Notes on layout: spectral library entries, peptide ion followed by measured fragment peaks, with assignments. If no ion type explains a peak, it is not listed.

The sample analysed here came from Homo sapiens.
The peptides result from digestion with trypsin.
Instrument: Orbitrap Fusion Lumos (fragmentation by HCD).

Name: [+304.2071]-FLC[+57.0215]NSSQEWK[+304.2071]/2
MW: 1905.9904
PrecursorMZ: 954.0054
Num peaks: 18
305.214 76 whole tag
424.288 33 a1
451.320 69 y1
452.283 100 b1
565.367 41 b2
637.400 58 y2
725.398 24 b3
766.440 32 y3
839.440 24 b4
945.001 40 p-H2O++
981.534 26 y5
1013.502 25 b6
1068.564 34 y6
1141.562 24 b7
1270.605 63 b8
1342.637 30 y8
1455.721 35 y9
1456.689 32 b9
How sure: firm